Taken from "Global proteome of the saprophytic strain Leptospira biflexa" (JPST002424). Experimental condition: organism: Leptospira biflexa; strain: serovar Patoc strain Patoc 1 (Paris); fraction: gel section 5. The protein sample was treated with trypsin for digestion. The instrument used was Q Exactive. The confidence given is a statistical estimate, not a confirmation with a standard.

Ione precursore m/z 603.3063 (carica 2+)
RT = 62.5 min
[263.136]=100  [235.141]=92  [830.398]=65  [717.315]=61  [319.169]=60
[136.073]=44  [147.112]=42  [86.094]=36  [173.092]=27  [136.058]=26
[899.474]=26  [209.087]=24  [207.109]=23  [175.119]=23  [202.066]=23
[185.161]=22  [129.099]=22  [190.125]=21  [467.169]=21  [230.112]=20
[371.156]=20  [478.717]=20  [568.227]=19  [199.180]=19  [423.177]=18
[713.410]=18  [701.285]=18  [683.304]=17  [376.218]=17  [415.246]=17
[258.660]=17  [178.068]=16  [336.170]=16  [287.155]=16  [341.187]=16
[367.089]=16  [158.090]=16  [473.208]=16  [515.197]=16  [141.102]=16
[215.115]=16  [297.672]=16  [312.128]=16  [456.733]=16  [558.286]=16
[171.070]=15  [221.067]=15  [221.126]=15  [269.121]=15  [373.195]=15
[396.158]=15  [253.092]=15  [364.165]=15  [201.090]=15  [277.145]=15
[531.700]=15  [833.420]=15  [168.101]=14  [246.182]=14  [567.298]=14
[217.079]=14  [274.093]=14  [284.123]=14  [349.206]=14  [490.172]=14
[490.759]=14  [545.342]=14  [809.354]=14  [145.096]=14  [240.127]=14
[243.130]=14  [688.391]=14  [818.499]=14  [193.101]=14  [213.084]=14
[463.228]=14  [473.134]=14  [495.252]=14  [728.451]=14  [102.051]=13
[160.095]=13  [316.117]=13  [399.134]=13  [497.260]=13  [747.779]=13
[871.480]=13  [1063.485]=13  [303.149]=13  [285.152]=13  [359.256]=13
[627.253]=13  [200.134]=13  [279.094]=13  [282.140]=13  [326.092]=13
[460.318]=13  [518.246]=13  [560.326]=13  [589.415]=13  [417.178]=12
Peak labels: {"y1 +R": 175.119, "y3 +SG": 319.169, "y7": 717.315, "y8 +I": 830.398, "b2 +YV": 263.136, "b3 +I": 376.218, "y1-NH3": 158.090, "y2-NH3": 215.115, "y4-NH3": 417.178, "a2": 235.141, "internal DPA": 284.123, "internal PADS": 371.156, "imm. L/I": 86.094, "imm. Y": 136.073}
Putative peptide: YVIIDPADSGR
Chance of being right: 98%
PTMs: none; Formula: C53H84N14O18; Calculated monoisotopic mass: 1204.6088 Da; Share of listed intensity explained: 29%; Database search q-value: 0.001; Observed mass: 1204.598 Da; Order not fixed by the main ion series: Y1-V2, D5-D8, S9-G10